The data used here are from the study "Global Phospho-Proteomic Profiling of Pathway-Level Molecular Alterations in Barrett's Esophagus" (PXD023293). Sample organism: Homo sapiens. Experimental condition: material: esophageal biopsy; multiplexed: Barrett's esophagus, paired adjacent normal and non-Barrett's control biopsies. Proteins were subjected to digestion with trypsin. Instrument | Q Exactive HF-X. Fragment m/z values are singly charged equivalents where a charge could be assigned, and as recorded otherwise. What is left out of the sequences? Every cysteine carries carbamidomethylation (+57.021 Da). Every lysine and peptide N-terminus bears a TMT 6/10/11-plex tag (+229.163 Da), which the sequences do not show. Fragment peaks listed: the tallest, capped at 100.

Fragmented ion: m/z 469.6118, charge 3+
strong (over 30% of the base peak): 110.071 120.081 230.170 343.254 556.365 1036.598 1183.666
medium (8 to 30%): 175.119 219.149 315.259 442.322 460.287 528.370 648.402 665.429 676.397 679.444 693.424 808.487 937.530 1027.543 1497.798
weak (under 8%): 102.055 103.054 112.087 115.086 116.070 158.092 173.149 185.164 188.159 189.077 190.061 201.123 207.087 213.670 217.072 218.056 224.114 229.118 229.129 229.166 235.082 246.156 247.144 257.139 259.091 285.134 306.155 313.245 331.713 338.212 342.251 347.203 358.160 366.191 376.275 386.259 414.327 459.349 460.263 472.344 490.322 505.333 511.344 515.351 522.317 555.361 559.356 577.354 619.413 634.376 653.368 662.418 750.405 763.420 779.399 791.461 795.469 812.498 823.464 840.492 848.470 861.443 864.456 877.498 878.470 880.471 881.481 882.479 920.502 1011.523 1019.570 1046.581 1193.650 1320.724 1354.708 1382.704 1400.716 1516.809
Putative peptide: LFSGDVVLTAR
Estimated confidence: 0.99
PTMs: only the fixed ones | Calculated monoisotopic mass: 1405.8132 Da | Precursor error: +0.3 ppm | Explained intensity: 25% | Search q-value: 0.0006 | Protein: Carbonyl reductase [NADPH] 1 (CBR1, P16152) | Species: Homo sapiens | Order taken from the database: D5-V6
Peak assignments: 112.087 -> imm. R-NH3, 120.081 -> imm. F, 158.092 -> y1-NH3, 175.119 -> y1, 229.129 -> y2-NH3, 230.170 -> cleaved tag, 246.156 -> y2, 315.259 -> a1, 343.254 -> b1, 347.203 -> y3, 460.287 -> y4, 490.322 -> b2, 559.356 -> y5, 577.354 -> b3, 634.376 -> b4, 848.470 -> b6